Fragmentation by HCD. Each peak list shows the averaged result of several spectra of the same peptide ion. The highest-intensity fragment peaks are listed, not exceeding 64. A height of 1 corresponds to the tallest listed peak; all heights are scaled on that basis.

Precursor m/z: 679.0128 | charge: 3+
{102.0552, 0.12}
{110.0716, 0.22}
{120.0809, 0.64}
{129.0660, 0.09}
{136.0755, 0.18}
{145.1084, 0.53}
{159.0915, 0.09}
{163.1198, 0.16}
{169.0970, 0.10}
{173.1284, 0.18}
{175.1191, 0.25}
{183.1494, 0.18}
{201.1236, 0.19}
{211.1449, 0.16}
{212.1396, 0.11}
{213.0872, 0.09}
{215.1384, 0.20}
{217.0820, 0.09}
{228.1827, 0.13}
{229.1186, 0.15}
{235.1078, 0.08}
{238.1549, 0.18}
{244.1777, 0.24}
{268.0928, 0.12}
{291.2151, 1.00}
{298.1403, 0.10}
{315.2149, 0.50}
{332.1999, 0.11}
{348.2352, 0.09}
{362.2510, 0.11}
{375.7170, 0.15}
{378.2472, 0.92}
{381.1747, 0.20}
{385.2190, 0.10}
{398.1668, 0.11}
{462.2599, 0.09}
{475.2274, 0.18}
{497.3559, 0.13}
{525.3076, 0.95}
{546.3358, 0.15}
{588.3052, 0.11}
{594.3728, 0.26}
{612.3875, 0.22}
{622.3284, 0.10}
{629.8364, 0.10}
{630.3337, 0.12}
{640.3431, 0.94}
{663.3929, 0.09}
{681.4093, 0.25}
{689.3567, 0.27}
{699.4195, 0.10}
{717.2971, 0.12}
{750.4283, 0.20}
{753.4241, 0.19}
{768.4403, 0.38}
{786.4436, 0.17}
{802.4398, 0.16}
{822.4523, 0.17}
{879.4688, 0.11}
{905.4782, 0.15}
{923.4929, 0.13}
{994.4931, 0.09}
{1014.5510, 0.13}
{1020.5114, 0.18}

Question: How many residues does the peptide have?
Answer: A total of 16 residues.

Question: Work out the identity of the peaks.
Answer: [(291.2151, "y1+ +K[iTRAQ4plex]"), (378.2472, "y2+ +S"), (525.3076, "y3+ +F"), (640.3431, "y4+ +D"), (753.4241, "y5+ +L"), (244.1777, "b1+ +[iTRAQ4plex]-V"), (315.2149, "b2+ +A"), (612.3875, "b5+ +PLS"), (699.4195, "b6+ +S"), (786.4436, "b7+ +S"), (1014.5510, "b9+ +LD"), (622.3284, "y4-H2O+"), (822.4523, "y6-H3PO4+"), (923.4929, "y7-H3PO4+"), (462.2599, "y7-H3PO4++"), (594.3728, "b5-H2O+"), (681.4093, "b6-H2O+"), (768.4403, "b7-H2O+"), (169.0970, "internal AP"), (173.1284, "internal LS-CO"), (183.1494, "internal PL-CO"), (201.1236, "internal LS"), (211.1449, "internal PL"), (217.0820, "internal DT"), (229.1186, "internal LD"), (235.1078, "internal FS"), (120.0809, "imm F"), (145.1084, "cleaved tag")]

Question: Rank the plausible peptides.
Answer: [iTRAQ4plex]-VAPLSSSLDTS[Phospho]LDFSK[iTRAQ4plex]
How sure: 0.95

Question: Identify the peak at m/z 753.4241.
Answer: The ion at m/z 753.4241 is y5+, corresponding to the last 5 residues (LDFSK), charge 1+.

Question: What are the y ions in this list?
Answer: y1, y2, y3, y4 and y5.